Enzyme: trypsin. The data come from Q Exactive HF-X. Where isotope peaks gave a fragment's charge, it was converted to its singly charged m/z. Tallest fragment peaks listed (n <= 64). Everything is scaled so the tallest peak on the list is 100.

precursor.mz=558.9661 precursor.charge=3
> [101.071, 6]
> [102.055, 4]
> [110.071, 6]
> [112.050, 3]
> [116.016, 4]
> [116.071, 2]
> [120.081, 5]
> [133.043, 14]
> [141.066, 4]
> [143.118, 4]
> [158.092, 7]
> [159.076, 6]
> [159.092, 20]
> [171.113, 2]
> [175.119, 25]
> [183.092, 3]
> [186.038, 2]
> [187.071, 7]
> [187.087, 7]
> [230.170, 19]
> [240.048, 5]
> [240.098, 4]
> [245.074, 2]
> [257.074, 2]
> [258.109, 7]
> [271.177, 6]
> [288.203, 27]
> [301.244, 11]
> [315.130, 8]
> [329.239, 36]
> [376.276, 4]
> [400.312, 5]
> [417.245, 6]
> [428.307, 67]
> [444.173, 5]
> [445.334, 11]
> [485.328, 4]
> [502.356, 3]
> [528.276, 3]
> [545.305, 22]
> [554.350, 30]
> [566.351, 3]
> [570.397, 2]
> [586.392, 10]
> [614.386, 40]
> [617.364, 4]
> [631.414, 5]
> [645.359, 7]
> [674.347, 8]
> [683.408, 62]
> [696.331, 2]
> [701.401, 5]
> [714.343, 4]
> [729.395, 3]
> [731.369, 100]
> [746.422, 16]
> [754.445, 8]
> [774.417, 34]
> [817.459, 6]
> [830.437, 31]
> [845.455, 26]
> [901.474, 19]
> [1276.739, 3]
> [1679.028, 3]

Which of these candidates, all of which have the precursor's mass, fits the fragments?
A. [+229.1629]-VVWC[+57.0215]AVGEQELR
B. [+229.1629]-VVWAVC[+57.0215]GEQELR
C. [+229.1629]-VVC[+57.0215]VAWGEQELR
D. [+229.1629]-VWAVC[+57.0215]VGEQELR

[+229.1629]-VVWC[+57.0215]AVGEQELR, choice A.

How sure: firm, 99%
Ions assigned: 175.119 -> y1, 288.203 -> y2, 417.245 -> y3, 545.305 -> y4, 674.347 -> y5, 731.369 -> y6, 830.437 -> y7, 901.474 -> y8, 329.239 -> b1, 428.307 -> b2, 614.386 -> b3, 774.417 -> b4, 845.455 -> b5, 158.092 -> y1-NH3, 271.177 -> y2-NH3, 528.276 -> y4-NH3, 714.343 -> y6-NH3, 301.244 -> a1, 400.312 -> a2, 586.392 -> a3, 746.422 -> a4, 817.459 -> a5, 143.118 -> AV-CO internal, 159.076 -> GE-CO internal, 171.113 -> AV internal, 187.071 -> GE internal, 240.098 -> EQ-H2O internal, 258.109 -> EQ internal, 315.130 -> GEQ internal, 444.173 -> GEQE internal, 101.071 -> imm(Q), 102.055 -> imm(E), 133.043 -> imm(C(cam)), 159.092 -> imm(W), 230.170 -> intact tag